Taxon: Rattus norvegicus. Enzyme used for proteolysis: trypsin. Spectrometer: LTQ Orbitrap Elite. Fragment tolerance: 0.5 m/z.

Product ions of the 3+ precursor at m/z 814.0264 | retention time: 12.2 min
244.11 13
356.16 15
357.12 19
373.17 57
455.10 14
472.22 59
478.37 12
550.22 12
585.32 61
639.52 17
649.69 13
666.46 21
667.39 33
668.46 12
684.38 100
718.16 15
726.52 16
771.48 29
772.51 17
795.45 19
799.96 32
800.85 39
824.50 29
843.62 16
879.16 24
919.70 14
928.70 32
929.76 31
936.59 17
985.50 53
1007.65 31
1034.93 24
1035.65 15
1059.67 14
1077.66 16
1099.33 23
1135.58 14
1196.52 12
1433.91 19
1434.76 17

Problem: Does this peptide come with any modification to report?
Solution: Nope.

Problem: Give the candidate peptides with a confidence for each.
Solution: {"NEEVLVSAYANDGAPDHETASNH": "99%"}

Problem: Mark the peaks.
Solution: 357.12 [y3], 795.45 [y7], 1135.58 [y11], 718.16 [y14 2+], 799.96 [y15 2+], 879.16 [y17 2+], 928.70 [y18 2+], 1034.93 [y20 2+], 1099.33 [y21 2+], 244.11 [b2], 373.17 [b3], 472.22 [b4], 585.32 [b5], 684.38 [b6], 771.48 [b7], 1433.91 [b14], 919.70 [y18-H2O 2+], 356.16 [b3-NH3], 666.46 [b6-H2O], 667.39 [b6-NH3], 824.50 [b8-H2O], 1059.67 [b10-NH3], 668.46 [b6-NH3 13C], 772.51 [b7 13C], 1434.76 [b14 13C]